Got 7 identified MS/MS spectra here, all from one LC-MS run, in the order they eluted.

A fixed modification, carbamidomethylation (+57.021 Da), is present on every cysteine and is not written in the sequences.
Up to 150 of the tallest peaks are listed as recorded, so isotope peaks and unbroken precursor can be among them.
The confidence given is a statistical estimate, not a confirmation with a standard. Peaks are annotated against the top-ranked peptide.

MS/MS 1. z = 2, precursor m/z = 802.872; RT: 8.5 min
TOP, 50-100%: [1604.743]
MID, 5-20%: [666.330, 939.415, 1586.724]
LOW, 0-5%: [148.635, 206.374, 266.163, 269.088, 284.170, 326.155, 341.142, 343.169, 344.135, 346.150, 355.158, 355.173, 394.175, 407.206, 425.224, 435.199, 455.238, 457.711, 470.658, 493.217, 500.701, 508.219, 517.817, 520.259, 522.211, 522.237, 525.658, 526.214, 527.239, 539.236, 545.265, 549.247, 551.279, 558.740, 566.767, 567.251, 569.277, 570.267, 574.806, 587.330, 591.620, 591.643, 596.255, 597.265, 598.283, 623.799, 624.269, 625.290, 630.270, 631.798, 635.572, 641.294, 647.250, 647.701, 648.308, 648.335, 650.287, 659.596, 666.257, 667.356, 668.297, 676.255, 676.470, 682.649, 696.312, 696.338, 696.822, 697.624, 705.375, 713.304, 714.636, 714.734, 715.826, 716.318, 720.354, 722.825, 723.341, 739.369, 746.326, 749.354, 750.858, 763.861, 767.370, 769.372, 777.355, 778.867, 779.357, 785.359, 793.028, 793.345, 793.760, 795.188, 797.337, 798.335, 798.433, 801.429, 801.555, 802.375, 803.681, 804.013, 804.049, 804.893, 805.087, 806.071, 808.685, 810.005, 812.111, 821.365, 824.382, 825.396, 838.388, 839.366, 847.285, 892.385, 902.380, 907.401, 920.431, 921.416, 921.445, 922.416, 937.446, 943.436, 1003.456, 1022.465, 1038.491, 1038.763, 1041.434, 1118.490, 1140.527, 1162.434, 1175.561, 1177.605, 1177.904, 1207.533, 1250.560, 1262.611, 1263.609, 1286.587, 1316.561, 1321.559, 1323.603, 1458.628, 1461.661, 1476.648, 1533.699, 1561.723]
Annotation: y2 = 284.17, y4 = 455.24, y5 = 569.28, y6 = 666.33, y8 = 838.39, y9 = 937.45, y10 = 1038.49, y11 = 1175.56, y12²⁺ = 631.80, y13²⁺ = 696.31, y15 = 1533.70, b6 = 567.25, b7 = 668.30, b8 = 767.37, b9 = 824.38, b10 = 939.42, b13 = 1207.53, b14 = 1321.56, b15 = 1458.63, y8-NH3 = 821.37, y9-NH3 = 920.43, y14-H2O²⁺ = 722.83, b6-H2O = 549.25, b7-H2O = 650.29, b8-H2O = 749.35, b10-H2O = 921.42, a8 = 739.37, p = 1604.74
Candidate sequences:
1. AAAESHTVGDPNGNHK 90%

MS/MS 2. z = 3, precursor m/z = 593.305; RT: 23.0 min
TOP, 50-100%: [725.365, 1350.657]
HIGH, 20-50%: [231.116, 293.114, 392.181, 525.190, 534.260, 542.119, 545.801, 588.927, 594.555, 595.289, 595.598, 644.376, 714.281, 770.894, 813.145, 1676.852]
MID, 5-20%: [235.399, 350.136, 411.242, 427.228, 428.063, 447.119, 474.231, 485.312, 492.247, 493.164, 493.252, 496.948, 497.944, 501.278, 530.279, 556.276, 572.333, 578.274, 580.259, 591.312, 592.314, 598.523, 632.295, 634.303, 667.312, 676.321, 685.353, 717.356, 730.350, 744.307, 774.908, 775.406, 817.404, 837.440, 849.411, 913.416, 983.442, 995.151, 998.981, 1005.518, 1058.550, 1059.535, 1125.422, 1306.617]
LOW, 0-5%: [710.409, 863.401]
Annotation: y7 = 817.40, y10 = 1058.55, y12 = 1350.66, y13²⁺ = 725.37, y14²⁺ = 774.91, y16 = 1676.85, b6 = 591.31, y6-NH3 = 685.35, y12-NH3²⁺ = 667.31, YEG internal = 350.14, VYE internal = 392.18, y14²⁺ isotope = 775.41
Candidate sequences:
1. TGAVVYEGAIDDKPTNK 90%

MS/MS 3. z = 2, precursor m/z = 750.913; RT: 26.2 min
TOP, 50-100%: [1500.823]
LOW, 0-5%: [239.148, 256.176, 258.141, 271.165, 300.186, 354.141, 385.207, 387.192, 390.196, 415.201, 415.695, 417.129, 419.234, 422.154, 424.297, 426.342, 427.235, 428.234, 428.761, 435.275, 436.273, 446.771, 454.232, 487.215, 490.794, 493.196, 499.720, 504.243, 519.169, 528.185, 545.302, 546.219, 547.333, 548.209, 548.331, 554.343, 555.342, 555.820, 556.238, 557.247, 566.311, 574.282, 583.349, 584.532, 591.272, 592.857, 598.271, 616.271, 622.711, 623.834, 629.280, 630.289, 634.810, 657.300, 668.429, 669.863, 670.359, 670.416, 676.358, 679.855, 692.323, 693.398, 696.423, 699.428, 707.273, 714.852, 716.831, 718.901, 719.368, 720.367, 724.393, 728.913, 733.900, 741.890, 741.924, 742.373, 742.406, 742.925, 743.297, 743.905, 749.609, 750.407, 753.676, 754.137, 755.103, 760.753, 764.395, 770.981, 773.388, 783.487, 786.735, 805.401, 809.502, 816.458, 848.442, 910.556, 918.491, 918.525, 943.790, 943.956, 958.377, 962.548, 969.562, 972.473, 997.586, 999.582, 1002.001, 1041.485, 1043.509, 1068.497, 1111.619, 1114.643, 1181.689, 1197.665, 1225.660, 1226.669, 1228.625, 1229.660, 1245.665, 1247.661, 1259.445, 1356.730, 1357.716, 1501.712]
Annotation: y3 = 390.20, y4 = 504.24, y5 = 591.27, y6 = 692.32, y7 = 805.40, y8 = 918.49, y11 = 1245.67, b2 = 256.18, b6 = 696.42, b7 = 809.50, b8 = 910.56, b9 = 997.59, b10 = 1111.62, b11 = 1225.66, y2-H2O = 258.14, y4-NH3 = 487.22, y11-NH3 = 1228.63, b2-NH3 = 239.15, b4-NH3 = 435.28, b5-NH3 = 566.31, b8-H2O²⁺ = 446.77, a6 = 668.43, p-NH3²⁺ = 742.41, p = 1500.82
Candidate sequences:
1. VRPVMIITSNNEK 90%

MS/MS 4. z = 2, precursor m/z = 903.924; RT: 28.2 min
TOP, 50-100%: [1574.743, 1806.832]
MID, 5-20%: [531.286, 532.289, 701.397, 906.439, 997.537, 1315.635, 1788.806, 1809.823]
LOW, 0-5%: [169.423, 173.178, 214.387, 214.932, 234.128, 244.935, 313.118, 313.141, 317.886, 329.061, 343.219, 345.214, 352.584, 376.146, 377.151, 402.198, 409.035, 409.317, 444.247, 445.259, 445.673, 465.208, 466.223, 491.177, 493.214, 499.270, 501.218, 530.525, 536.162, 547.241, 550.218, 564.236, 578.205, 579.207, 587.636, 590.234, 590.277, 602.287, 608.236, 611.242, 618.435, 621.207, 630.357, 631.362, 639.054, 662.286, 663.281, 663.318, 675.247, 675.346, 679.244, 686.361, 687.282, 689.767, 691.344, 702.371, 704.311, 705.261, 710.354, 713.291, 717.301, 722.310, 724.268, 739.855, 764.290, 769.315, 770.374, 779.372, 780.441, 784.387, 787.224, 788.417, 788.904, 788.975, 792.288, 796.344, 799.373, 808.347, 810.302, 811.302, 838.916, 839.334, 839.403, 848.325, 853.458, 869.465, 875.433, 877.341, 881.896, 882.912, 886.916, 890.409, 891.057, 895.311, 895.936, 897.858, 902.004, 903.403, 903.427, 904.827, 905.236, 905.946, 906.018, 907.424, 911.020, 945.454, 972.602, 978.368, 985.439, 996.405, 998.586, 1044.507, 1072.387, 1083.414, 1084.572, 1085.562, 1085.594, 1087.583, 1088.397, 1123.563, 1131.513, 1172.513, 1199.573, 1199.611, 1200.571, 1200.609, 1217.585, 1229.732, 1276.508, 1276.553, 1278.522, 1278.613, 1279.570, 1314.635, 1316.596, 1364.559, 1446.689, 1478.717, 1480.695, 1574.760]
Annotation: y5 = 531.29, y6 = 630.36, y7 = 701.40, y10 = 997.54, y10²⁺ = 499.27, y11 = 1084.57, y12 = 1199.61, y13 = 1314.64, y15 = 1574.74, b4 = 493.21, b5 = 608.24, b7 = 810.30, b9 = 978.37, b12 = 1276.55, y15-NH3²⁺ = 779.37, b5-H2O = 590.23, b6-H2O = 705.26, b7-H2O = 792.29, p = 1806.83, PYDD internal = 491.18, PYDDS internal = 578.21, PYDDS internal isotope = 579.21, y12 isotope = 1200.61
Candidate sequences:
1. MTPYDDSPAQAVSTAPR 90%

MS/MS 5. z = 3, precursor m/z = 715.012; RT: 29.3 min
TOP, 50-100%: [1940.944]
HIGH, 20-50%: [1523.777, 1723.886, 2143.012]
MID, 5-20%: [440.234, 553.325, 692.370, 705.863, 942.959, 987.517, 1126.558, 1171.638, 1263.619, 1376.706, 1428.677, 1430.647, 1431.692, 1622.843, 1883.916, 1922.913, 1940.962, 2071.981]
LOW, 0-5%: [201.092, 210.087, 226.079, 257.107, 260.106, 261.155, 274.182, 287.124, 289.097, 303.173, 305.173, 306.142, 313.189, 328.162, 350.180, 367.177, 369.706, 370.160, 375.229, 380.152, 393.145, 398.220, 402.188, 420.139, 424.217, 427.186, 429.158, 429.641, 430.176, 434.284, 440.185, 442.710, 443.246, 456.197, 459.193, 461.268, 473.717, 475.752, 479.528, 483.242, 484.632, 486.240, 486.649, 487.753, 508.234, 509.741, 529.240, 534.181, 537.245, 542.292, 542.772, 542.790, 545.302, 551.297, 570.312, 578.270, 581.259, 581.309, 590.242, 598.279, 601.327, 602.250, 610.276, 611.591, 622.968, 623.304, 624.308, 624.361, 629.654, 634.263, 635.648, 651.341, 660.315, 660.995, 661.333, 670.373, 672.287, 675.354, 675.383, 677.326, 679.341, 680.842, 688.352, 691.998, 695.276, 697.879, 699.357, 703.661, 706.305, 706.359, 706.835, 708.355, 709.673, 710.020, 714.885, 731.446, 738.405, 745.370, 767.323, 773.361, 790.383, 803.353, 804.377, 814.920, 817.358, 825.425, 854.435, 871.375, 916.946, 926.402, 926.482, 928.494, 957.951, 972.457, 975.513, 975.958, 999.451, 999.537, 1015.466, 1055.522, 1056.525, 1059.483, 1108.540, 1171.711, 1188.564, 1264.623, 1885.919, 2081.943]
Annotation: y3 = 303.17, y4 = 440.23, y5 = 553.33, y6 = 624.36, y7 = 738.41, y7²⁺ = 369.71, y8 = 825.43, y9 = 926.48, y10 = 1055.52, y11 = 1126.56, y12 = 1263.62, y13 = 1376.71, y14 = 1523.78, y15 = 1622.84, y16 = 1723.89, y17 = 1883.92, y18 = 1940.94, y19 = 2071.98, b3 = 260.11, b4 = 420.14, b7 = 767.32, y11-H2O = 1108.54, y18-H2O = 1922.91, b6-H2O = 602.25, b9-H2O = 999.45, b19-H2O²⁺ = 975.96, p = 2143.01, FIH internal = 398.22, y10 isotope = 1056.53, y12 isotope = 1264.62
Candidate sequences:
1. AMGCTVFIHAETSNAIHGAR 99%

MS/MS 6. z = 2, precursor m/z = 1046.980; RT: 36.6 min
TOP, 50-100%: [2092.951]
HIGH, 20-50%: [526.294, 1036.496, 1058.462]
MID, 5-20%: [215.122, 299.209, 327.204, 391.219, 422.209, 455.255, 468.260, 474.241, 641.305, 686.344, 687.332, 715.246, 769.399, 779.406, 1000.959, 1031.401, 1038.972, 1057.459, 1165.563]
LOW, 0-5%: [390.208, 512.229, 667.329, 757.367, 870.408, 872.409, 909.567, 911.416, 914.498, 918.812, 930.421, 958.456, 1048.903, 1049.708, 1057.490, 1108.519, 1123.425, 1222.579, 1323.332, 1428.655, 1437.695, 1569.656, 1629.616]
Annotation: y3 = 390.21, y6 = 779.41, y8 = 1036.50, b3 = 327.20, b4 = 455.26, b5 = 526.29, b7 = 757.37, b8 = 872.41, b11 = 1057.46, b9-H2O = 911.42, a3 = 299.21, p = 2092.95
Candidate sequences:
1. NVIQACADGGAPCIEFTNR 90%

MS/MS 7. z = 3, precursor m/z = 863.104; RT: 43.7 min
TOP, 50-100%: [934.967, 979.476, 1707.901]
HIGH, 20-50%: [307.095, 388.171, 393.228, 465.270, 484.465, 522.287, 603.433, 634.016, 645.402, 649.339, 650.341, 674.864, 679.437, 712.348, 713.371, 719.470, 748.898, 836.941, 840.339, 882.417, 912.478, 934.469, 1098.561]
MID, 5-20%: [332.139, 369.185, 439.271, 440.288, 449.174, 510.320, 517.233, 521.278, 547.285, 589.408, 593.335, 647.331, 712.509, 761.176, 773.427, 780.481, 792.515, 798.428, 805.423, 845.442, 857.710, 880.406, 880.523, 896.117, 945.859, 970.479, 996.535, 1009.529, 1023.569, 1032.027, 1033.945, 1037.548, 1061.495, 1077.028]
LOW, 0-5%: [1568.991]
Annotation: y3 = 393.23, y5 = 521.28, y7 = 649.34, y9 = 880.41, y10 = 979.48, b7 = 679.44, b8 = 780.48, b10 = 996.54, b17 = 1707.90, b18²⁺ = 934.47, b17-H2O²⁺ = 845.44, y7 isotope = 650.34
Candidate sequences:
1. RAPLAGLTDTPTDDALVCAGAGAAFR 90%

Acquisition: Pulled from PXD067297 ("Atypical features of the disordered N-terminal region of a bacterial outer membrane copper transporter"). Sample from Caulobacter vibrioides NA1000. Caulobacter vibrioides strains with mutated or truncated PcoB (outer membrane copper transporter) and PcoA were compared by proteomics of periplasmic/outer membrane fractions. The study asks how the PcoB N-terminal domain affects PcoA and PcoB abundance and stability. Sample details: strain: NA1000; medium: PYE. The enzyme used for digestion was trypsin. Measured on timsTOF Pro.